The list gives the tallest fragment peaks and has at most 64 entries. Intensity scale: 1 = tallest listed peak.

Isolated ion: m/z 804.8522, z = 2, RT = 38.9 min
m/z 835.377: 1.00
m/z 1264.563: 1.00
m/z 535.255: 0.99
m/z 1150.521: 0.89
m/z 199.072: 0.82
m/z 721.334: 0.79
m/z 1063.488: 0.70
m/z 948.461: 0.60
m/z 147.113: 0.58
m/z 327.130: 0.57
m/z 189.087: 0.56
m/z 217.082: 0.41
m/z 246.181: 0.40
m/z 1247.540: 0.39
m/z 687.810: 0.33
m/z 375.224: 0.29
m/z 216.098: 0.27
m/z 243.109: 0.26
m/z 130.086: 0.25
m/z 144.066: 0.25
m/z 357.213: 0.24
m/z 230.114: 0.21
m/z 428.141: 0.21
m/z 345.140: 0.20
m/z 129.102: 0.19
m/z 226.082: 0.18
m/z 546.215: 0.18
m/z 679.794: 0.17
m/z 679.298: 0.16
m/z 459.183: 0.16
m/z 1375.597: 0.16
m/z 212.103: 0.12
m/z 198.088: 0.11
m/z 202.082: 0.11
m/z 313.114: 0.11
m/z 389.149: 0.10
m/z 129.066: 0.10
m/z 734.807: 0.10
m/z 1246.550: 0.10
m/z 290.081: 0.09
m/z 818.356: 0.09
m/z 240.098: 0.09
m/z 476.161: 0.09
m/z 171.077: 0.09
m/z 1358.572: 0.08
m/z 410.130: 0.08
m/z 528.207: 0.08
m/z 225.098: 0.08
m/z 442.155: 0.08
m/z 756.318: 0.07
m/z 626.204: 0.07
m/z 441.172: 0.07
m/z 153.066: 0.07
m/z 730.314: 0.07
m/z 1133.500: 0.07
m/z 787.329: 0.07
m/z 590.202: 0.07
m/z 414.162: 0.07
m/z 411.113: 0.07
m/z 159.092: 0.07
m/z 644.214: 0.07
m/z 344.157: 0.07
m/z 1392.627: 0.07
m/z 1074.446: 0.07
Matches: {"DTQNSDLNWC[+57.0215]EVK": "99%"}
Mods: carbamidomethylation on C10; Monoisotopic mass: 1607.6886 Da; Mass error: +0.8 ppm; Explained intensity: 85%; Backbone bonds with an ion: 11 of 12; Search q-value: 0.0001; Protein match: Slr0333 protein (slr0333, Q55541); Precursor neutral mass: 1607.690 Da
Ions assigned:
129.10 y(1)-H2O
130.09 y(1)-NH3
147.11 y(1)
159.09 W immonium
189.09 a(2)
199.07 b(2)-H2O
202.08 int(NS)
212.10 int(TQ-H2O)
217.08 b(2)
230.11 int(TQ)
243.11 int(QN)
246.18 y(2)
290.08 int(C[+57.0215]E)
327.13 b(3)-H2O
344.16 int(TQN)
345.14 b(3)
357.21 y(3)-H2O
375.22 y(3)
389.15 int(C[+57.0215]EV)
441.17 b(4)-H2O
442.16 b(4)-NH3
459.18 b(4)
476.16 int(WC[+57.0215]E)
528.21 b(5)-H2O
535.26 y(4)
546.22 b(5)
590.20 int(NWC[+57.0215]E)
644.21 b(6)-NH3
687.81 y(11)-H2O++
721.33 y(5)
756.32 b(7)-H2O
818.36 y(6)-NH3
835.38 y(6)
948.46 y(7)
1063.49 y(8)
1074.45 b(9)
1133.50 y(9)-NH3
1150.52 y(9)
1246.55 y(10)-H2O
1247.54 y(10)-NH3
1264.56 y(10)
1375.60 y(11)-NH3
1392.63 y(11)

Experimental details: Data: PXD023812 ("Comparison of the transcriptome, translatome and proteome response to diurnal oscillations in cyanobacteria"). The sample derives from Synechocystis sp. PCC 6803 substr. GT-I. Recorded for this sample: strain: PCC 6803 substrain GT-I; material: cells; medium: BG-11; setting: turbidostat photobioreactor, artificial day-night light regime, 7% CO2. The peptides result from digestion with trypsin. MS instrument: Q Exactive HF | fragmentation: HCD.